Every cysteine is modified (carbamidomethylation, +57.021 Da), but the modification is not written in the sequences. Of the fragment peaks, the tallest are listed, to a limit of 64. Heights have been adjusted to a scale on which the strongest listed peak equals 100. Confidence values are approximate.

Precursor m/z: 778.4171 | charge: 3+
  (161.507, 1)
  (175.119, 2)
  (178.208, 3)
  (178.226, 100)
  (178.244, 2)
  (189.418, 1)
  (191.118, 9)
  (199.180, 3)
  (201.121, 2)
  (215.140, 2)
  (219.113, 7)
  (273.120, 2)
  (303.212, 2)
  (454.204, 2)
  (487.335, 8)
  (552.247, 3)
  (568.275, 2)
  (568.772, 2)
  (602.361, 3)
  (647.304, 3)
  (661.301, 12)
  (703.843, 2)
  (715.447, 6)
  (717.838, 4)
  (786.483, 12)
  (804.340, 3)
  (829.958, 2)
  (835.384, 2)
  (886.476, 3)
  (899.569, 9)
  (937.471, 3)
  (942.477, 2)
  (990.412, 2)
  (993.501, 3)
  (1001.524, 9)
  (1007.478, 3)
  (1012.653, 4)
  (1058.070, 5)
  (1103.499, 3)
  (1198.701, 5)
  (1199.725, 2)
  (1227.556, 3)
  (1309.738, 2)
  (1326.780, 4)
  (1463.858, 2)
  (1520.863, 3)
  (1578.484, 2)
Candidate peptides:
- AFITENHGHQGEILAIDALRK [99%]
Formula: C103H165N31O31
Theoretical neutral mass: 2332.2288 Da
Precursor mass error: +0.3 ppm
Matched intensity: 44%
Cleavages seen: 14 of 20
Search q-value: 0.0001
Fragment ions: 191.118 a2 | 215.140 int(IT) | 219.113 b2 | 303.212 y2 | 487.335 y4 | 568.275 b10^2 | 568.772 b10^2 isotope | 602.361 y5 | 661.301 b12^2 | 715.447 y6 | 717.838 b13^2 | 786.483 y7 | 886.476 y16^2 | 899.569 y8 | 942.477 y17-NH3^2 | 1001.524 y18^2 | 1007.478 b9 | 1012.653 y9 | 1058.070 y19^2 | 1198.701 y11 | 1309.738 y12-NH3 | 1326.780 y12 | 1463.858 y13 | 1520.863 y14

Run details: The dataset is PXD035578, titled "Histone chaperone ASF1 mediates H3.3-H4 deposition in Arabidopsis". The sample under study is from Arabidopsis thaliana. The study asks whether the Arabidopsis histone chaperone ASF1 works with the HIRA (H3.3) or CAF-1 (H3.1) deposition pathway. Immunoprecipitation-mass spectrometry of tagged ASF1A and ASF1B from inflorescences identified interacting proteins, alongside genetic, chromatin and transcriptomic analyses of asf1 mutants. Sample details: strain: Col-0; method: IP-MS, 140 min gradient, Orbitrap. Digest: trypsin. Fragmentation = HCD.